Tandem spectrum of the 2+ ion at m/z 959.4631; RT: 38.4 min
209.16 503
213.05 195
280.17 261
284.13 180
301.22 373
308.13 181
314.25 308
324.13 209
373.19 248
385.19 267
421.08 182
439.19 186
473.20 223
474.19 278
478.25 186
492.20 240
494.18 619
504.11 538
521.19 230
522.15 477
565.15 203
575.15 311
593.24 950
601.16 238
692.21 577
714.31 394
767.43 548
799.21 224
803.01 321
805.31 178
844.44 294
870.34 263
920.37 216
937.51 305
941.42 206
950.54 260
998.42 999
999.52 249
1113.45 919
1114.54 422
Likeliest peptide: TPDAHAVIDQAC[Carbamidomethyl]SLTYR
Confidence: near certain
Competing matches: -
Theoretical neutral mass: 1916.9051 Da; Error: +3.4 ppm; Share of listed intensity explained: 66%; Bonds covered: 10 of 16; Observed mass: 1916.912 Da
Labelled peaks:
b(3): 314.25
b(4): 385.19
y(3)-H2O: 421.08
y(3): 439.19
a(5): 494.18
b(5)-H2O: 504.11
b(5): 522.15
a(6): 565.15
b(6)-H2O: 575.15
b(6): 593.24
b(7): 692.21
y(13)²⁺: 767.43
y(6): 799.21
y(14)²⁺: 803.01
b(8): 805.31
y(7): 870.34
b(9): 920.37
parent-H2O²⁺: 950.54
y(8): 998.42
y(8) isotope: 999.52
y(9): 1113.45
y(9) isotope: 1114.54

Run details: The sample was sourced from Bacillus subtilis subsp. subtilis NCIB 3610 = ATCC 6051 = DSM 10. The sample: strain: NCIB 3610; material: pellicle biofilm cells; time: 32 h. Enzymatic digestion was performed using trypsin. Dissociation method: HCD. MS2 resolution: low (0.5 m/z tolerance).